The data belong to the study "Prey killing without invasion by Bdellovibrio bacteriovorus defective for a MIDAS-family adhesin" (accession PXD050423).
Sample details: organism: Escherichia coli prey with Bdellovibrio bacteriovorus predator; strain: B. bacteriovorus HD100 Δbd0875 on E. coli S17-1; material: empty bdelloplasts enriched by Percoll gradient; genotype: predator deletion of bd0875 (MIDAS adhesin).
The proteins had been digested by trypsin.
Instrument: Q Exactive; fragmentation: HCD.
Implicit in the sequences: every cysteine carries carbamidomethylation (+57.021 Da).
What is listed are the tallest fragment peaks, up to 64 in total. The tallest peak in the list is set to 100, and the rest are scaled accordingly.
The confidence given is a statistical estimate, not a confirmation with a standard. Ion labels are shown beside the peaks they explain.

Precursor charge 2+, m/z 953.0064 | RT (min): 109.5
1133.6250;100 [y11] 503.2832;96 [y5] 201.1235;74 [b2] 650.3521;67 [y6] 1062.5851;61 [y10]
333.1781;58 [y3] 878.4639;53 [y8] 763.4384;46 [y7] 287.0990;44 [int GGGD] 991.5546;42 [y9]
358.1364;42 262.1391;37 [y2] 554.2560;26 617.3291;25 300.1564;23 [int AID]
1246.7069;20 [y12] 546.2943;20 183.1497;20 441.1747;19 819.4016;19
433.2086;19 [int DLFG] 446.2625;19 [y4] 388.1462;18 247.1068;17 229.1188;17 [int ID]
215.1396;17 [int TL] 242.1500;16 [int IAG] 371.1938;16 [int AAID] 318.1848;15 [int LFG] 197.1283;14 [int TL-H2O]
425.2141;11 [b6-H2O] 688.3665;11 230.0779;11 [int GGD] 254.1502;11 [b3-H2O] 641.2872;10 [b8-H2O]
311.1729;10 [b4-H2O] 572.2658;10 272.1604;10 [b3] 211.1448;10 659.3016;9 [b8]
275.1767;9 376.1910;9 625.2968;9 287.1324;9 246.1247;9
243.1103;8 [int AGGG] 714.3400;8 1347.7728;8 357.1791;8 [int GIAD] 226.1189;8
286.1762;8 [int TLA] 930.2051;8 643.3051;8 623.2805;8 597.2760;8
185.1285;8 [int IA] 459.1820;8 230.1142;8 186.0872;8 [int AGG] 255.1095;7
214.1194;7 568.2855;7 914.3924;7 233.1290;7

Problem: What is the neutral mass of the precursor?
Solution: Neutral mass = 2 × (m/z − 1.00728) = 1903.998 Da.

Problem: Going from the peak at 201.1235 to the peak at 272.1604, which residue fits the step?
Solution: Gap of 71.0369 observed, consistent with residue mass 71.0371 for alanine (A).

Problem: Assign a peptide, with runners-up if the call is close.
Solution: SIAGGGDTLAAIDLFGIADK
Reliability: 99%
Also possible: none

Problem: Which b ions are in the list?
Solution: b2, b3 and b8.